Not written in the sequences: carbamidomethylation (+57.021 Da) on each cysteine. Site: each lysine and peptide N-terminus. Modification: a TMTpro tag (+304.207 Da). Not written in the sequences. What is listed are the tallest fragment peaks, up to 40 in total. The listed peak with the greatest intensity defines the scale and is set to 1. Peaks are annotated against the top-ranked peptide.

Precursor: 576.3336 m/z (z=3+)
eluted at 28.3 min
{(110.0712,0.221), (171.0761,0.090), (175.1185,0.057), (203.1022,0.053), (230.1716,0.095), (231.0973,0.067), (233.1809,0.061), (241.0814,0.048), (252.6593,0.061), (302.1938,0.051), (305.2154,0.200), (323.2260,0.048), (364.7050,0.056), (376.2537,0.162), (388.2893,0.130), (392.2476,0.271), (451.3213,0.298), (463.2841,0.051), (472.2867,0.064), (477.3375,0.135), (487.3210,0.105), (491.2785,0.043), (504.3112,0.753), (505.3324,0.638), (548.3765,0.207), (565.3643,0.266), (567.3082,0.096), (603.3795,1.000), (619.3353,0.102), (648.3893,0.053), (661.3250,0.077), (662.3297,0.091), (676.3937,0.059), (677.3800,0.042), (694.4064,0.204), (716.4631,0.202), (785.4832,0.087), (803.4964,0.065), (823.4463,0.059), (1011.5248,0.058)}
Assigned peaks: 203.10: int. TE-CO, 231.10: int. TE, 305.22: whole tag, 376.25: b1, 451.32: y1, 504.31: b2, 565.36: y2, 603.38: b3, 676.39: y3-H2O, 677.38: y3-NH3, 694.41: y3, 716.46: b4, 785.48: b5-H2O, 803.50: b5, 823.45: y4, 1011.52: y6
Match: AQVISTEENK (confidence 99%)
Formula: C62[13C]14H129N15[15N]4O25; Matched intensity: 56%; From protein: Tudor domain-containing protein 7 (TDRD7, Q8NHU6); Residues: 532-541; Organism: Homo sapiens

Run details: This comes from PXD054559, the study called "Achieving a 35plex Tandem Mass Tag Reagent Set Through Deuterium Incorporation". Source organism: Homo sapiens. Sample details: material: cells. Enzyme: trypsin. These are HCD spectra.